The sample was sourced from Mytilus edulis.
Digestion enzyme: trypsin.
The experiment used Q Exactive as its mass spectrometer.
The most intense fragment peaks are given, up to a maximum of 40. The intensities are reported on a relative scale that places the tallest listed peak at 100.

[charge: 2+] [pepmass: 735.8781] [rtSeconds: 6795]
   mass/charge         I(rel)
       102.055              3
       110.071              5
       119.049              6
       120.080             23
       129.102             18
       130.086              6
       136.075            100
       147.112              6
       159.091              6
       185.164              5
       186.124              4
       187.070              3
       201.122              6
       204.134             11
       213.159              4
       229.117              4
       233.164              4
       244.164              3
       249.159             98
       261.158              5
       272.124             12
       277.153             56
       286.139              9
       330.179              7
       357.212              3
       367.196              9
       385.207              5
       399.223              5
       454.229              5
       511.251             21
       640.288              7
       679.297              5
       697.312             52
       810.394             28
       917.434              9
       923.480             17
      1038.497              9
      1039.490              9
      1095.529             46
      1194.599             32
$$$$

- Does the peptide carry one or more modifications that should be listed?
  No modifications to list.

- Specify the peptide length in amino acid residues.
  Length: 14 residues.

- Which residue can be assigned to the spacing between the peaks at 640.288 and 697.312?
  The gap comes to 57.024. The residue that fits is glycine (G), residue mass 57.021.

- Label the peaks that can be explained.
  y1 at 147.112 | y2 at 204.134 | y3 at 367.196 | y4 at 454.229 | y5 at 511.251 | y6 at 640.288 | y7 at 697.312 | y8 at 810.394 | y9 at 923.480 | y10 at 1038.497 | y11 at 1095.529 | y12 at 1194.599 | b2 at 277.153 | y1-H2O at 129.102 | y1-NH3 at 130.086 | y2-H2O at 186.124 | y7-H2O at 679.297 | a2 at 249.159 | internal LV-CO at 185.164 | internal GE at 187.070 | internal DL-CO at 201.122 | internal LV at 213.159 | internal DL at 229.117 | internal VGD at 272.124 | internal GDL at 286.139 | internal LVGD at 385.207 | internal GDLL at 399.223 | E immonium at 102.055 | Y immonium at 136.075

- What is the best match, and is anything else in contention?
  YLVGDLLGEGSYGK
Estimated confidence: 0.99

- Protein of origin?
  non-specific serine/threonine protein kinase (MEDL_32151, A0A8S3SA43), residues 65 to 78.

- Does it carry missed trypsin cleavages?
  None present.

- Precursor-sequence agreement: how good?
  m/z (calc) = 735.8774; error = +1.0 ppm.